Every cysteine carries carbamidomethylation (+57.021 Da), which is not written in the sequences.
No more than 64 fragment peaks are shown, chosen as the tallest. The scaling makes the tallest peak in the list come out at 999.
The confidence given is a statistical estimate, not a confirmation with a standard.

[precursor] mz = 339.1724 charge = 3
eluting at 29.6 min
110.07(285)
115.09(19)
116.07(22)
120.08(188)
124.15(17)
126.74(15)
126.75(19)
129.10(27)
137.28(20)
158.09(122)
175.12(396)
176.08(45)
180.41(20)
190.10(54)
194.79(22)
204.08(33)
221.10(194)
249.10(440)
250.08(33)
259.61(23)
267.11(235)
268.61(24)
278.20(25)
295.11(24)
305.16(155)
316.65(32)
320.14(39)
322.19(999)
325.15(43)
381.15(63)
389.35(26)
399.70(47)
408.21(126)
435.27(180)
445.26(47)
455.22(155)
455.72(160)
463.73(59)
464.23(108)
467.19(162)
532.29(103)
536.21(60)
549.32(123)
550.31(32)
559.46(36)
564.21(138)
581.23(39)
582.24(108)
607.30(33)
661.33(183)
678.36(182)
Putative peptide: AEHENLFR 99%
PTMs: none
Chemical formula: C44H66N14O14
Theoretical neutral mass: 1014.4883 Da
Error: +7.0 ppm
Intensity explained: 74%
Cleavages seen: 6 of 7
Measured neutral mass: 1014.495 Da
Order not fixed by the main ion series: A1-E2
Peak assignments: 175.12 (y1), 322.19 (y2), 435.27 (y3), 549.32 (y4), 678.36 (y5), 408.21 (y6++), 467.19 (b4), 581.23 (b5), 158.09 (y1-NH3), 305.16 (y2-NH3), 532.29 (y4-NH3), 661.33 (y5-NH3), 399.70 (y6-NH3++), 463.73 (y7-H2O++), 320.14 (b3-H2O), 564.21 (b5-NH3), 249.10 (EH-H2O internal), 267.11 (EH internal), 381.15 (HEN internal), 110.07 (imm. H), 120.08 (imm. F)

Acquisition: Organism(s): Homo sapiens. Enzymatic digestion was performed using trypsin. Ion dissociation was performed by HCD.